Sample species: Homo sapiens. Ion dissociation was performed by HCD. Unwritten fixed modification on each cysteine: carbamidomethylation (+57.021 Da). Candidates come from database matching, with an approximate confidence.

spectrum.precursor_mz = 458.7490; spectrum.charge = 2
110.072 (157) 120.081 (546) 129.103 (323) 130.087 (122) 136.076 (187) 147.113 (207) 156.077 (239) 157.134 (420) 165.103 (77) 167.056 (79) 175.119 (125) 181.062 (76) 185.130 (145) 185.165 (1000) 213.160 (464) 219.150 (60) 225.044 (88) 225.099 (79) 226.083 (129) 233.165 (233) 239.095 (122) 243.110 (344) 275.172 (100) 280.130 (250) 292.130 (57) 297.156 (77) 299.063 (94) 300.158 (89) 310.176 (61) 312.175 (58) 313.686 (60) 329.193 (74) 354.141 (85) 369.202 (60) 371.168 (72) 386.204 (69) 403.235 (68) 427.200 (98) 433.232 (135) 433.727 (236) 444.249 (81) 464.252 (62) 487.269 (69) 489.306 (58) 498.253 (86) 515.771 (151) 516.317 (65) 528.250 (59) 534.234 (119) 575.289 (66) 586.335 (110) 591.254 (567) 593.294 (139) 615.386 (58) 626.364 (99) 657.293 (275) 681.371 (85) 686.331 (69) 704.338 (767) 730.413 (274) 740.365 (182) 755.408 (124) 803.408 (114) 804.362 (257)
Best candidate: IVIGYQSH, 0.99
Mods: none | Calculated monoisotopic mass: 915.4814 Da
Peak assignments:
110.072 (157)(immonium H) 120.081 (546)(unknown) 129.103 (323)(unknown) 130.087 (122)(unknown) 136.076 (187)(immonium Y) 147.113 (207)(unknown) 156.077 (239)(y1) 157.134 (420)(unknown) 165.103 (77)(unknown) 167.056 (79)(unknown) 175.119 (125)(unknown) 181.062 (76)(unknown) 185.130 (145)(unknown) 185.165 (1000)(a2) 213.160 (464)(b2) 219.150 (60)(unknown) 225.044 (88)(unknown) 225.099 (79)(y2-H2O) 226.083 (129)(unknown) 233.165 (233)(unknown) 239.095 (122)(unknown) 243.110 (344)(y2) 275.172 (100)(unknown) 280.130 (250)(unknown) 292.130 (57)(unknown) 297.156 (77)(unknown) 299.063 (94)(unknown) 300.158 (89)(unknown) 310.176 (61)(unknown) 312.175 (58)(unknown) 313.686 (60)(unknown) 329.193 (74)(unknown) 354.141 (85)(y3-NH3) 369.202 (60)(unknown) 371.168 (72)(y3) 386.204 (69)(unknown) 403.235 (68)(unknown) 427.200 (98)(unknown) 433.232 (135)(unknown) 433.727 (236)(unknown) 444.249 (81)(unknown) 464.252 (62)(unknown) 487.269 (69)(unknown) 489.306 (58)(unknown) 498.253 (86)(unknown) 515.771 (151)(unknown) 516.317 (65)(unknown) 528.250 (59)(unknown) 534.234 (119)(y4) 575.289 (66)(unknown) 586.335 (110)(unknown) 591.254 (567)(y5) 593.294 (139)(unknown) 615.386 (58)(unknown) 626.364 (99)(unknown) 657.293 (275)(unknown) 681.371 (85)(unknown) 686.331 (69)(y6-H2O) 704.338 (767)(y6) 730.413 (274)(unknown) 740.365 (182)(unknown) 755.408 (124)(unknown) 803.408 (114)(y7) 804.362 (257)(unknown)